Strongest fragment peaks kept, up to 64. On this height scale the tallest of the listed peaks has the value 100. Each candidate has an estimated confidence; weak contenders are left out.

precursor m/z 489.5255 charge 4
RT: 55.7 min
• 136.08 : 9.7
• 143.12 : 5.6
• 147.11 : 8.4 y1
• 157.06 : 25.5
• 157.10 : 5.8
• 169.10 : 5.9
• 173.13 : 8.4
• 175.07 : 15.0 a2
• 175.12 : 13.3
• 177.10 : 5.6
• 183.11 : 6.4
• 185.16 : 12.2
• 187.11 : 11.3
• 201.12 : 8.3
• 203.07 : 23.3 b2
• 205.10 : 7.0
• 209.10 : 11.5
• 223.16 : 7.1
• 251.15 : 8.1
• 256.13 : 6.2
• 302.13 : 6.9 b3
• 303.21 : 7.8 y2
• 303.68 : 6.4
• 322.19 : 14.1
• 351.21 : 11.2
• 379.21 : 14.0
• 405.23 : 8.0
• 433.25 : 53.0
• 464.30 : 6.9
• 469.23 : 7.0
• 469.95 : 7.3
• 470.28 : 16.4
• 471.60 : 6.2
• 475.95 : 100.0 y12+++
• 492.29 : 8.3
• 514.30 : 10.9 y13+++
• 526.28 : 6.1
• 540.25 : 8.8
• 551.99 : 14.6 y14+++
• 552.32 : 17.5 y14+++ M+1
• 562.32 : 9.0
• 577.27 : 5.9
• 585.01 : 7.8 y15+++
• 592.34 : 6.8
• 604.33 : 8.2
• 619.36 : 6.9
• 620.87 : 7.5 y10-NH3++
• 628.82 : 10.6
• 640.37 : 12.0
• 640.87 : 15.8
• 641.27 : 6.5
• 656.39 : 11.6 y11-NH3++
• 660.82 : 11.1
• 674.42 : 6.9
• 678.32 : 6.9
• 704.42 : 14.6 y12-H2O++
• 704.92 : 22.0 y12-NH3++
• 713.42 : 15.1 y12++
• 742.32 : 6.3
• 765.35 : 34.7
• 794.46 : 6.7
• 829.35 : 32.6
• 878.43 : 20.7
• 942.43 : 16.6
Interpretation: SDVLDPALLRPGRFDRK [90%]
Formula: C86H143N27O25
Monoisotopic mass: 1954.0748 Da
Error: -1.0 ppm
Share of listed intensity explained: 34%
Source protein: ATP-dependent zinc metalloprotease FtsH (ftsH, A0AAX1K1F0)
Protein positions: 334-350
Precursor neutral mass: 1954.073 Da
Probably co-isolated: FGLAHISTGDM[+15.9949]FR (3+), giving 175.12 (y1), 205.10 (b2), 322.19 (y2), 469.23 (y3), 526.28 (b5), 641.27 (y5), 742.32 (y6), 829.35 (y7), 942.43 (y8)

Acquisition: Source species: Streptococcus mutans serotype C. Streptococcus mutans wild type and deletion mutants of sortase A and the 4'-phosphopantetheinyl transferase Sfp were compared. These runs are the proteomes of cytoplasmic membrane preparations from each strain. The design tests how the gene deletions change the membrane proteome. Sample conditions: material: cytoplasmic membrane; medium: Terleckyj defined medium; genotype: wild type. Proteins were cut into peptides with trypsin. Note that the instrument was Q Exactive HF.